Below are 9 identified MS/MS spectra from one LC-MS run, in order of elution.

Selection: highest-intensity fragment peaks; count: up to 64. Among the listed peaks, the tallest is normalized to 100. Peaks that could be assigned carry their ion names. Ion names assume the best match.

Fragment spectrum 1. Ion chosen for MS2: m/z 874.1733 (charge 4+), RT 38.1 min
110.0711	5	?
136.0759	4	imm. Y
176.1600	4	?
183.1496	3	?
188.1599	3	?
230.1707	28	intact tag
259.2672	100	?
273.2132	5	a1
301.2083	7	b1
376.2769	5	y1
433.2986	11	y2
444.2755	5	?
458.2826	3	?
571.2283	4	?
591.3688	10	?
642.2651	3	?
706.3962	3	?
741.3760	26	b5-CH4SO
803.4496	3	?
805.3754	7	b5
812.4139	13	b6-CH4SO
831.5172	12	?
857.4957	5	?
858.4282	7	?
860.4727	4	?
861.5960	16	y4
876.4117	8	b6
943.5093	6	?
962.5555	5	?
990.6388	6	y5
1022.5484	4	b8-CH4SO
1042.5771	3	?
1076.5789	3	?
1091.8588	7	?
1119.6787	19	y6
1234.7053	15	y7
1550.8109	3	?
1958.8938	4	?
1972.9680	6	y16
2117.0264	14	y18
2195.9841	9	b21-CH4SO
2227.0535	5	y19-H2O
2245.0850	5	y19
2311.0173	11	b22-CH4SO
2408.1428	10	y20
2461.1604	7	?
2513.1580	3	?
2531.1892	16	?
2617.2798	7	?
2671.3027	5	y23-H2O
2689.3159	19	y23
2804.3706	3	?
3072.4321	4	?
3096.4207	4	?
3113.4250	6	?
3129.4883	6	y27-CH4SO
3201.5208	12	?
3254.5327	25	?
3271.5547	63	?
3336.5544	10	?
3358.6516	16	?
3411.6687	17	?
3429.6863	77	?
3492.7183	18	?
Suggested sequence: [TMT6plex]-AM[Oxidation]NQDAPIYQGSGGGSAASNDDEEAK[TMT6plex]GK[TMT6plex] with a sodium ion in place of a proton (+21.982 Da); the site is not settled - very likely
Neutral mass: 3492.664 Da

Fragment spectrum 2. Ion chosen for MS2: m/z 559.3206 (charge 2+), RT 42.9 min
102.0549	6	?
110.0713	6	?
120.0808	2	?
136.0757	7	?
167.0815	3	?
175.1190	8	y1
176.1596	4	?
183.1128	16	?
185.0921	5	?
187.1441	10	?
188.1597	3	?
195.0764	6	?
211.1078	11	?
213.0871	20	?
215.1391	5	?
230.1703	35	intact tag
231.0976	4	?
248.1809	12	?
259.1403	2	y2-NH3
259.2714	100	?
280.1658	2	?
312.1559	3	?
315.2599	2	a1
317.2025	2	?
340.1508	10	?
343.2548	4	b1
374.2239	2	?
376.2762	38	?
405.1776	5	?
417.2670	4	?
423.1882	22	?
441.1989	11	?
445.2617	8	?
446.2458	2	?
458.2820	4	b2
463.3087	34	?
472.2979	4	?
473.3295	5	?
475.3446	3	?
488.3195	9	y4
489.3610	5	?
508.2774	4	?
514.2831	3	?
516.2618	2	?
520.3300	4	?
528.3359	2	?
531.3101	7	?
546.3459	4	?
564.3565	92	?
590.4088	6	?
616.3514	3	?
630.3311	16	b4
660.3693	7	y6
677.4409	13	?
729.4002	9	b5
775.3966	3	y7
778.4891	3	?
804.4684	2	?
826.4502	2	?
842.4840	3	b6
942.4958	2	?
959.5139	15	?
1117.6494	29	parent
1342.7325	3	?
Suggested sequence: [TMT6plex]-LDGDVITR - very likely
Molecular formula: C45[13C]4H85N12[15N]O16
Mass error: -6.7 ppm
Share of listed intensity explained: 19%
Neutral mass: 1116.627 Da
Termini: one end was not made by the enzyme
Residues the ladder does not order: G3-D4

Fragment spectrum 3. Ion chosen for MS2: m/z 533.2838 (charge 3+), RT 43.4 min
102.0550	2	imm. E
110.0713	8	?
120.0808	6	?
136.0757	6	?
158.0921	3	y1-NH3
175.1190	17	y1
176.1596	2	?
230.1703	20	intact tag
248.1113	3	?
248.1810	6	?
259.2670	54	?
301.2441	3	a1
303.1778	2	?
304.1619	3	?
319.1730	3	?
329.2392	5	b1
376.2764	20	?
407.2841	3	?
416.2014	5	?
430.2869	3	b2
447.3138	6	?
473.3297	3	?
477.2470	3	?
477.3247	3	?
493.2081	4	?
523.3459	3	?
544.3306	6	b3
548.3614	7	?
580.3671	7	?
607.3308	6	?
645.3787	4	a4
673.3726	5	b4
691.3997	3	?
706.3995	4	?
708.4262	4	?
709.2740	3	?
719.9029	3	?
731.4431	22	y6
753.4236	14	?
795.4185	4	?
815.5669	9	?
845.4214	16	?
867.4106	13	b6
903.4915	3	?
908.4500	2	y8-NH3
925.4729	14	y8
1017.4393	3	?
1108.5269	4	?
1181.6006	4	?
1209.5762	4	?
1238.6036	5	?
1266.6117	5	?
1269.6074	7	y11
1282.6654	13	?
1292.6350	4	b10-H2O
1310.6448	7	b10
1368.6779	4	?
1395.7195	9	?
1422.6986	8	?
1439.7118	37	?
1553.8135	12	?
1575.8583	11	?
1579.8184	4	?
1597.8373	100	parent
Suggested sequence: [TMT6plex]-VTNEGDIQTTLR + a sodium ion in place of a proton (+21.982 Da) (site open) - very likely
Neutral mass: 1596.830 Da

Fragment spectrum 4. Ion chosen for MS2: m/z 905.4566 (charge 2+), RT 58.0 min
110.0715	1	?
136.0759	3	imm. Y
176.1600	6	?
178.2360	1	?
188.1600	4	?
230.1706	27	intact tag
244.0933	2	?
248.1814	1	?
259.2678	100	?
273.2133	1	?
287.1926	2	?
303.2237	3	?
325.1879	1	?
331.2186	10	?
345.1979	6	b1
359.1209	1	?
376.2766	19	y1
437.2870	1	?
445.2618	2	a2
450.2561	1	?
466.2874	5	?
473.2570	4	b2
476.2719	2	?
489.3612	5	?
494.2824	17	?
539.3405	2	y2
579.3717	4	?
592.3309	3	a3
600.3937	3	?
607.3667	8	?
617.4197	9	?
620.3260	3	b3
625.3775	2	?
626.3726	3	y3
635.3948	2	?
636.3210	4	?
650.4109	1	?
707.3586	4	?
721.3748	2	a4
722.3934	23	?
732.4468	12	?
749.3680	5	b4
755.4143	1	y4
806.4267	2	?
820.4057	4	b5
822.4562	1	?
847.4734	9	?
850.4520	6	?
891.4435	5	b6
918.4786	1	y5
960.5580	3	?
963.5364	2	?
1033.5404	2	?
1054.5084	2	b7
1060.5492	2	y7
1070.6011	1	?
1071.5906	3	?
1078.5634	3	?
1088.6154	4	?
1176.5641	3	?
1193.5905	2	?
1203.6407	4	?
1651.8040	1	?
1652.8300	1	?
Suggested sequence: [TMT6plex]-DQFEAAYESYK[TMT6plex] at M+1 - near certain
Molecular formula: C77[13C]8H123N15[15N]2O26
Share of listed intensity explained: 25%
Neutral mass: 1808.899 Da (M+1 peak)
Residues the ladder does not order: none

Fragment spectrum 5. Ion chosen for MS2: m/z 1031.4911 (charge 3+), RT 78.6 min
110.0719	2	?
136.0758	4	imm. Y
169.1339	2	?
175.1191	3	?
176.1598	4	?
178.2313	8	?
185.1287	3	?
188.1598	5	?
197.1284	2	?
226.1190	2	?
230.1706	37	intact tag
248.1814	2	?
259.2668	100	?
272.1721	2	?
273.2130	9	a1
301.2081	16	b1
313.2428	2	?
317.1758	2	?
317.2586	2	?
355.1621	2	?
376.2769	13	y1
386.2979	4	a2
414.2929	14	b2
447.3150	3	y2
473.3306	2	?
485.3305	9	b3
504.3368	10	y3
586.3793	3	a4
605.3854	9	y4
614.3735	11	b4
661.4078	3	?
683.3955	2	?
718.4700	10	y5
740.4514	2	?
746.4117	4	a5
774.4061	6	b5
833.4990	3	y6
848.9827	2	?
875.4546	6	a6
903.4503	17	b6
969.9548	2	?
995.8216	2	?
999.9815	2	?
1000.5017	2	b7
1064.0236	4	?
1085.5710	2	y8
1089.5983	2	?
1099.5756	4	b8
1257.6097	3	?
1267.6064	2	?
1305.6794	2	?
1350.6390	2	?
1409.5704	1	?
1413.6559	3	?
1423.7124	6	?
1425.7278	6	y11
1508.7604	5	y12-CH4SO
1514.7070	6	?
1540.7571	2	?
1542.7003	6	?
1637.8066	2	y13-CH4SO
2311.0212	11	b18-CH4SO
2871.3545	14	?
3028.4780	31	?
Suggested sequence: [TMT6plex]-ALAEC[Carbamidomethyl]EPVYEEM[Oxidation]PGWTEDITGAK[TMT6plex] plus a sodium ion in place of a proton (+21.982 Da), site not determined - very likely
Neutral mass: 3091.451 Da

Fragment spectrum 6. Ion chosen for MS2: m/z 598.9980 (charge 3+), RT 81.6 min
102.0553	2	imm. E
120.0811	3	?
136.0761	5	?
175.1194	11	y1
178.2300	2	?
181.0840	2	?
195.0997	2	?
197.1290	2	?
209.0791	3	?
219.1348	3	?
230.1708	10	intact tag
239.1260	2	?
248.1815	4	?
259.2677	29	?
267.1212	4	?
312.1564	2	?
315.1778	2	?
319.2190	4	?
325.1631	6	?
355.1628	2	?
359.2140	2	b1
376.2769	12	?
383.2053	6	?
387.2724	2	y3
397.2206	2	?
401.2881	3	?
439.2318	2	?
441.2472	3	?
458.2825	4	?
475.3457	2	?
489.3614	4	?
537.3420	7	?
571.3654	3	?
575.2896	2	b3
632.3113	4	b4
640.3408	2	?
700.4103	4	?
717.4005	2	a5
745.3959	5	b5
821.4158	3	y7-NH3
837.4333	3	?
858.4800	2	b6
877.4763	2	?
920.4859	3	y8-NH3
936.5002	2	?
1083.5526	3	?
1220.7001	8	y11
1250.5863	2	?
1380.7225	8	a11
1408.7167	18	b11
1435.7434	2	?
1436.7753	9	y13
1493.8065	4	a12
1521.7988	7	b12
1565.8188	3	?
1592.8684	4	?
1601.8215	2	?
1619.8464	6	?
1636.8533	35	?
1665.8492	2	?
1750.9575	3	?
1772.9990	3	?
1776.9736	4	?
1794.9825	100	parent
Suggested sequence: [TMT6plex]-ESEGLIVQATELVR with a sodium ion in place of a proton (+21.982 Da); the site is not settled - very likely
Neutral mass: 1793.972 Da

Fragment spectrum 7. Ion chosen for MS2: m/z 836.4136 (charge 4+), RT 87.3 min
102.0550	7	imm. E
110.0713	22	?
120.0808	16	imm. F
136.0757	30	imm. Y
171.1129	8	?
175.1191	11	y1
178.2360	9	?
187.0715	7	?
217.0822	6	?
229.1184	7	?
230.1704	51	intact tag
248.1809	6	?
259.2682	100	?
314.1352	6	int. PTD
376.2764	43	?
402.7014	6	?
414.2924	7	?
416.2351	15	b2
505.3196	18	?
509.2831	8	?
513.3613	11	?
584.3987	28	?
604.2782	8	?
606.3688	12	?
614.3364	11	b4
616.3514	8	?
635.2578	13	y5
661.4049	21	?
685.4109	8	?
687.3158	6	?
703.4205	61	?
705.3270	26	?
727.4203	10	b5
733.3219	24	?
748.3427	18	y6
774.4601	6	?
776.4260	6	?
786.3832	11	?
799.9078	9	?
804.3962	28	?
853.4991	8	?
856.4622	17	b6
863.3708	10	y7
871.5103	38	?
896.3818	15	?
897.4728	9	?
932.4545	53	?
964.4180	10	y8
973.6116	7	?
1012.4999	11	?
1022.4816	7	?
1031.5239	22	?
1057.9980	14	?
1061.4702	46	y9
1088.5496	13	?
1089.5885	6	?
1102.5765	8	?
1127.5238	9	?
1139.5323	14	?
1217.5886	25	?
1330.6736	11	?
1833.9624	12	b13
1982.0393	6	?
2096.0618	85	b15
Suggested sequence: [TMT6plex]-GEPTLELN[Deamidated]DK[TMT6plex]GGYFDLAPTDLGENC[Carbamidomethyl]R at M+2 - very likely
Molecular formula: C139[13C]8H228N34[15N]2O50S
Share of listed intensity explained: 32%
Neutral mass: 3341.625 Da (M+2 peak)
Residues the ladder does not order: G1-E2, P3-T4, L7-Y13, F14-D15, L16-A17, G22-C25

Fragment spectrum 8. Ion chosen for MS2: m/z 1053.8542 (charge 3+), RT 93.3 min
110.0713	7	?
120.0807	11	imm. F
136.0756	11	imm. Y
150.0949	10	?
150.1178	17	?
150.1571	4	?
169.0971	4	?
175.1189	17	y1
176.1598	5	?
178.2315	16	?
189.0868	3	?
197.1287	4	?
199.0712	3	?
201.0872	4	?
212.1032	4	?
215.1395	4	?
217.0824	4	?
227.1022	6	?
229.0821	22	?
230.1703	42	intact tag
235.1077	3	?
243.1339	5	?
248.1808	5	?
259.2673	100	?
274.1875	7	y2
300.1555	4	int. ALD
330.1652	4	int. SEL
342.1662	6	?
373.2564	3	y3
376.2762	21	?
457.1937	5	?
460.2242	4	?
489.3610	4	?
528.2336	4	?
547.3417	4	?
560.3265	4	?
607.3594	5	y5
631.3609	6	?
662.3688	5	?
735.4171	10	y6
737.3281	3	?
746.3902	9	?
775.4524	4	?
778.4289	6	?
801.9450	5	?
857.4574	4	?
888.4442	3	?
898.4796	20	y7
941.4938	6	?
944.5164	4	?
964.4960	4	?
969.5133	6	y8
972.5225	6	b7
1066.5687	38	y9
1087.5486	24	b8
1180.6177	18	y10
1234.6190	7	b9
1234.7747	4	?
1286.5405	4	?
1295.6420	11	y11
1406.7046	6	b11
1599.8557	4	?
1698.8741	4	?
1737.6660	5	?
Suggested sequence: [TMT6plex]-GALDASK[Succinyl]DFATSELEDNPAYQYAVVR - very likely
Molecular formula: C136[13C]4H212N33[15N]O49
Mass error: +5.1 ppm
Share of listed intensity explained: 41%
Neutral mass: 3158.541 Da
Residues the ladder does not order: G1-K7, A10-T11, S12-E15, Y22-A23

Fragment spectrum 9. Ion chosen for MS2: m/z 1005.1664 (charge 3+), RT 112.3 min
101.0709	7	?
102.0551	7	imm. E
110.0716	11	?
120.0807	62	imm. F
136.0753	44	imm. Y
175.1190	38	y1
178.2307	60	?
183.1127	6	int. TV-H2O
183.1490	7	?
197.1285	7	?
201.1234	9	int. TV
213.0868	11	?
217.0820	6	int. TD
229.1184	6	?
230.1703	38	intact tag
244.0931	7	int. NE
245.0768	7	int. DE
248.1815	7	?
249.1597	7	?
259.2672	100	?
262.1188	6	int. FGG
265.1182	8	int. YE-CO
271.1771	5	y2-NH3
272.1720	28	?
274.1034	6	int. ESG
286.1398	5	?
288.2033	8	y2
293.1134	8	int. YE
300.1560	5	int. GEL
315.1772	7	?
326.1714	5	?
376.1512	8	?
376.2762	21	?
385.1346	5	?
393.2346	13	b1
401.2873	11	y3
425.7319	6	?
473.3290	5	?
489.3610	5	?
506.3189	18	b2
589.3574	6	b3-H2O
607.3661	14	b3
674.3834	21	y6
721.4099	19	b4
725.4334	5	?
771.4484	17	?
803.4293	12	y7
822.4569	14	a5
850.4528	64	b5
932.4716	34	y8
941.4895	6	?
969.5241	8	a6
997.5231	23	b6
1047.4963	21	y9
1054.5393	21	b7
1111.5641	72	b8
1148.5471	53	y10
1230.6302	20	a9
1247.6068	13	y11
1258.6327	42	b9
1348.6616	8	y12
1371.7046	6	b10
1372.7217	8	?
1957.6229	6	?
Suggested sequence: [TMT6plex]-YLTNEFGGFIYETVTDEESGELIR at M+2 - near certain
Molecular formula: C133[13C]4H204N29[15N]O46
Share of listed intensity explained: 68%
Neutral mass: 3012.477 Da (M+2 peak)
Residues the ladder does not order: Y11-E12, S19-E21

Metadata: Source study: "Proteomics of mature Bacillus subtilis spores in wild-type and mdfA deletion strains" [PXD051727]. In terms of species, the sample is from Bacillus subtilis PY79. The study asks how metabolic differentiation during sporulation, which depends on the mdfA (yjbA) gene, affects the proteome of mature Bacillus subtilis spores. Wild-type and mdfA deletion spores were labelled with two TMT10plex tags (129C and 130N), combined, and split into eight high-pH reversed-phase fractions. Spores lysed in 8 M urea, reduced with TCEP, alkylated with chloroacetamide, digested with LysC and trypsin, C18 desalted, TMT10plex labelled, high-pH reversed-phase fractionated into 8 fractions; nano-UPLC C18 with Orbitrap Fusion Lumos HCD data-dependent acquisition. Sample details: strain: PY79; material: mature spores; extract: high pH reversed-phase peptide fraction; fraction: 2. The proteins were cleaved with trypsin.